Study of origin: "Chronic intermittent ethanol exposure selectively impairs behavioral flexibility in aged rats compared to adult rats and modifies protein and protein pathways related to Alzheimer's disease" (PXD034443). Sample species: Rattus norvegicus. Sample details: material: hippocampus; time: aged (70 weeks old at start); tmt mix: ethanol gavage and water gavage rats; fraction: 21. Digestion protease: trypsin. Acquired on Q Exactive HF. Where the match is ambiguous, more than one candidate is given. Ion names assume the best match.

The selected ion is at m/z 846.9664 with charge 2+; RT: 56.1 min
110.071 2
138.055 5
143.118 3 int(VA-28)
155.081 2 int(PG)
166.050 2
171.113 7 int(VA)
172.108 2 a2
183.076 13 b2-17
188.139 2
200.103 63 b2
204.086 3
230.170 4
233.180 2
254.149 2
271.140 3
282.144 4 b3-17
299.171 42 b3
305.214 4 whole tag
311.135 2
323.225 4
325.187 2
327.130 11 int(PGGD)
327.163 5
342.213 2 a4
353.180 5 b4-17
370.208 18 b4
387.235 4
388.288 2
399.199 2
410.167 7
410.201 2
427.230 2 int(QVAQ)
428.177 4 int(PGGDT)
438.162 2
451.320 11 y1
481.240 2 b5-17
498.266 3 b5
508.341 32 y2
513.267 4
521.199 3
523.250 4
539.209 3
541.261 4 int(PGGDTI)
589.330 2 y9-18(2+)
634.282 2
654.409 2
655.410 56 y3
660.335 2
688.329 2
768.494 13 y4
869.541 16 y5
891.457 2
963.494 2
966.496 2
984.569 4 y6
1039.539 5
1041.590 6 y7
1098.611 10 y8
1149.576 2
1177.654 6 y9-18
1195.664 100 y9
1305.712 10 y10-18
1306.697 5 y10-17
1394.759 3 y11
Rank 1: AQVAQPGGDTIFGK[+304.2071]
Chance of being right: 0.99
Not ruled out: none
PTMs: a TMTpro tag on K14 | Formula: C69[13C]7H122N18[15N]2O23 | Mass error: +0.9 ppm | Share of listed intensity explained: 83% | Order not shown by the fragments: A1-Q2